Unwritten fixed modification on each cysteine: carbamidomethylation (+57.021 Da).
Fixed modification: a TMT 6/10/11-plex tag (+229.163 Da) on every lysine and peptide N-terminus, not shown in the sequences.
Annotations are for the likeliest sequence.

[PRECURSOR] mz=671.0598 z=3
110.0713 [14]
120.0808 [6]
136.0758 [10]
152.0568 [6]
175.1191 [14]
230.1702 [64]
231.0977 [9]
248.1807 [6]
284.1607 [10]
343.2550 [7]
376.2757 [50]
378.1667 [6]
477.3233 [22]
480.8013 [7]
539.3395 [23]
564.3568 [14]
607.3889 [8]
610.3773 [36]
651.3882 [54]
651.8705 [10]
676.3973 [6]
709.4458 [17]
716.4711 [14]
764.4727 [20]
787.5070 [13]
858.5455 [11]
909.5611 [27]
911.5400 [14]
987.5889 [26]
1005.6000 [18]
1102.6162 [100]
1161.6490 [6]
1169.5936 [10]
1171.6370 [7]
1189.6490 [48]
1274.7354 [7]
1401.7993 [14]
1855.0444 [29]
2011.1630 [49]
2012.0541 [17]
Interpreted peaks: {"376.28": "y1+ +K", "539.34": "y2+ +Y", "610.38": "y3+ +A", "709.45": "y4+ +V", "909.56": "y6+ +SL", "716.47": "b2+ +KE", "787.51": "b3+ +A", "858.55": "b4+ +A", "987.59": "b5+ +E", "1102.62": "b6+ +N[Deamidated]", "1189.65": "b7+ +S", "651.87": "b8++ +L", "1401.80": "b9+ +V", "1171.64": "b7-H2O+", "1161.65": "a7+", "2011.16": "precursor+", "136.08": "Imm-Y", "230.17": "tag ion"}
Candidate: KEAAEN[Deamidated]SLVAYK (0.99)
Formula: C82[13C]12H154N17[15N]3O27
Calculated mass: 2010.1606 Da
Protein's organism: Homo sapiens
Measured neutral mass: 2010.158 Da

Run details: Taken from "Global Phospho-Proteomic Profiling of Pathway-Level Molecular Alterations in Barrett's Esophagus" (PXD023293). Material from Homo sapiens was analysed. Sample conditions: material: esophageal biopsy; multiplexed: Barrett's esophagus, paired adjacent normal and non-Barrett's control biopsies. The peptides come from proteins digested with trypsin. Data were collected on Q Exactive HF-X. Processing: isotope clusters collapsed and converted to charge 1; other peaks left as measured.